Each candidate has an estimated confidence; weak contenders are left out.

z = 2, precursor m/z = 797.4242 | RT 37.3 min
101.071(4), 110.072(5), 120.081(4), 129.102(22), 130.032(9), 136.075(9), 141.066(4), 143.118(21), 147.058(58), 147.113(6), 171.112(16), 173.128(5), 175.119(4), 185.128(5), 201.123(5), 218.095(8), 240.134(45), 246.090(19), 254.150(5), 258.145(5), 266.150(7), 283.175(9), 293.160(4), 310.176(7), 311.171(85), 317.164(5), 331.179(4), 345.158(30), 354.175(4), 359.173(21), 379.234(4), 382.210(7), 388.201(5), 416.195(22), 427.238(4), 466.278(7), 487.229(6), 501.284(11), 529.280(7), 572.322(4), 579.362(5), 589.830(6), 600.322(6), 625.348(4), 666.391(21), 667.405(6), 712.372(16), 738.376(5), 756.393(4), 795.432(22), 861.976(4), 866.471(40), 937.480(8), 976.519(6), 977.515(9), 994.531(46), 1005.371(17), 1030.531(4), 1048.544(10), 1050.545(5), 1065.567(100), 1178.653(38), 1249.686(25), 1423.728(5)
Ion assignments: y9 = 1065.567 | y8 = 994.531 | y7 = 866.471 | y10 = 1178.653 | b3 = 345.158 | y11 = 1249.686 | y1-H2O = 129.102 | b4 = 416.195 | y6 = 795.432 | y5 = 666.391 | internal LC[+71.0371]A = 359.173 | a2 = 143.118 | internal C[+71.0371]A = 246.090 | b2 = 171.112 | y12^2 = 712.372 | a5 = 501.284 | y9-NH3 = 1048.544 | Y immonium = 136.075 | internal C[+71.0371]A-CO = 218.095 | y3 = 466.278 | b5 = 529.280 | y2 = 310.176 | y1 = 147.113 | y8-H2O = 976.519 | b6 = 600.322 | y10^2 = 589.830 | y4 = 579.362 | internal SL-CO = 173.128 | y12 = 1423.728 | a4 = 388.201 | internal AI = 185.128 | a3 = 317.164 | internal SL = 201.123 | a6 = 572.322 | Q immonium = 101.071 | y11^2 = 625.348
Possible sequences:
- GLC[+71.0371]AIAQAESLRYK, 90%
Calculated monoisotopic mass: 1592.8345 Da; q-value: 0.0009; Protein: Small ribosomal subunit protein uS3 (RPS3, P23396); Residues: 95-108; Protein's organism: Homo sapiens; Measured neutral mass: 1592.834 Da

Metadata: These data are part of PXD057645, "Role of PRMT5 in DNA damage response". The sample analysed here came from Homo sapiens. The study examines PRMT5, a symmetric arginine dimethyltransferase, and its interacting nuclear and mitochondrial proteins in human cells, and evaluates arginine methylation of these partners. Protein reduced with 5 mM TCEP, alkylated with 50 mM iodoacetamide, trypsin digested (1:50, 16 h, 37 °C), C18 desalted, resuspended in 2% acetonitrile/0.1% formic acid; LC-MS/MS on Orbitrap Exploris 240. Proteins were subjected to digestion with trypsin. Precursors were fragmented using HCD; instrument: Orbitrap Exploris 240.